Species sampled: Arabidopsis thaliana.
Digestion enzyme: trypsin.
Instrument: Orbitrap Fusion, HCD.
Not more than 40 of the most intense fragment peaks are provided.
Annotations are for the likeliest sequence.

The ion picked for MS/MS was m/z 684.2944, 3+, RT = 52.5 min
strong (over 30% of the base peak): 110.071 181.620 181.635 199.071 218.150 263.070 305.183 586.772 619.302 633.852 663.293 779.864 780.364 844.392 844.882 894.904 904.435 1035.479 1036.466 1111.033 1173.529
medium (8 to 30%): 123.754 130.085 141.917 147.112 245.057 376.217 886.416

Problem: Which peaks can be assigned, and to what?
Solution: y1 +K (147.112), y2 +A (218.150), y3 +S (305.183), y4 +A (376.217), y7 +GGE (619.302), y10 +GDL (904.435), y11 +M (1035.479), y12(2+) +H (586.772), y16(2+) (779.864), y17(2+) +E (844.392), y18(2+) +T (894.904), b2 +M[+15.9949]D (263.070), y1-NH3 (130.085), y10-H2O (886.416), b2-CH4SO (199.071), b2-H2O (245.057), Imm-H (110.071), y16(2+) iso1 (780.364)

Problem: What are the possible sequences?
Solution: M[+15.9949]DTEGSEIHMGDLGGEASAK (0.99)

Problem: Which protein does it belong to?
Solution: Plastidial pyruvate kinase 1, chloroplastic (PKP1, Q9LIK0), residues 180 to 199; number of other genes with the same peptide: 3.